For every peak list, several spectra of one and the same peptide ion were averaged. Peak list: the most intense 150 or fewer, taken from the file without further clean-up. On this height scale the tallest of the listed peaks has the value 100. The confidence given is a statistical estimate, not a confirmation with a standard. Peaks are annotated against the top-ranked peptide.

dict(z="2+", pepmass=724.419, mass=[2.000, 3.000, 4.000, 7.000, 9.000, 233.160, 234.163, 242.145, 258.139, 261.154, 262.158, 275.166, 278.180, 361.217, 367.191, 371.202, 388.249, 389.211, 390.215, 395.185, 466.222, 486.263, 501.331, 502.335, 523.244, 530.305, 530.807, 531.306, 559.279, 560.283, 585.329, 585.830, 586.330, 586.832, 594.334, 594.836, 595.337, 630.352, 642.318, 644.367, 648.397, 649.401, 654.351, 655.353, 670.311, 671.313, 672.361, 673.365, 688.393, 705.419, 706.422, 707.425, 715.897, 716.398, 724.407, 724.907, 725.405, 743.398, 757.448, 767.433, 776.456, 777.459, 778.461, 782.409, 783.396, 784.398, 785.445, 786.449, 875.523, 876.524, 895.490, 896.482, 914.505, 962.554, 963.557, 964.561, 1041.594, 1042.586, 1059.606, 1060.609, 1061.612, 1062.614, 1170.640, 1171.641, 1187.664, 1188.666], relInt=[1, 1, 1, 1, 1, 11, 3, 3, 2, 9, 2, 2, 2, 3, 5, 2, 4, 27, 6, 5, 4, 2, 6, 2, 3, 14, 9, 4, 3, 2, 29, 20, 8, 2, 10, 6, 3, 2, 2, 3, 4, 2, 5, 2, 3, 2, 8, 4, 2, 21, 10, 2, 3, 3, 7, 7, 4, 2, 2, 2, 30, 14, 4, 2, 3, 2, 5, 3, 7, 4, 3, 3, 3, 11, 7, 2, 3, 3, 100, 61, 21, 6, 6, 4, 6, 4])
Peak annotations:
a2+: 233.160
a2+ isotope: 234.163
internal LQ: 242.145
y2-NH3+: 258.139
b2+: 261.154
b2+ isotope: 262.158
y2+: 275.166
a3+: 361.217
b3-H2O+: 371.202
y3+: 388.249
b3+: 389.211
b3+ isotope: 390.215
b4+: 486.263
y4+: 501.331
y4+ isotope: 502.335
y10++: 530.305
y10++ isotope: 530.807
y10++ 2nd isotope: 531.306
internal PSVAGF: 559.279
internal PSVAGF isotope: 560.283
y11-H2O++: 585.329
y11-H2O++ isotope: 585.830
y11-H2O++ 2nd isotope: 586.330
y11-H2O++ 3rd isotope: 586.832
y11++: 594.334
y11++ isotope: 594.836
y11++ 2nd isotope: 595.337
a6+: 644.367
y5+: 648.397
y5+ isotope: 649.401
b6-H2O+: 654.351
b6-H2O+ isotope: 655.353
b6+: 672.361
b6+ isotope: 673.365
y6-NH3+: 688.393
y6+: 705.419
y6+ isotope: 706.422
y6+ 2nd isotope: 707.425
parent-NH3++: 715.897
parent-NH3++ isotope: 716.398
parent++: 724.407
parent++ isotope: 724.907
parent++ 2nd isotope: 725.405
b7+: 743.398
y7+: 776.456
y7+ isotope: 777.459
y7+ 2nd isotope: 778.461
b8-H2O+: 782.409
b8-NH3+: 783.396
b8-NH3+ isotope: 784.398
y8+: 875.523
y8+ isotope: 876.524
y9+: 962.554
y9+ isotope: 963.557
y9+ 2nd isotope: 964.561
y10-H2O+: 1041.594
y10-H2O+ isotope: 1042.586
y10+: 1059.606
y10+ isotope: 1060.609
y10+ 2nd isotope: 1061.612
y10+ 3rd isotope: 1062.614
y11-NH3+: 1170.640
y11-NH3+ isotope: 1171.641
y11+: 1187.664
y11+ isotope: 1188.666
Peptide candidates:
1) FLQPSVAGFLLQK (99%)
PTMs: none
Elemental formula: C70H110N16O17

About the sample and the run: The origin of the sample is Zea mays. Spectra were acquired by CID fragmentation.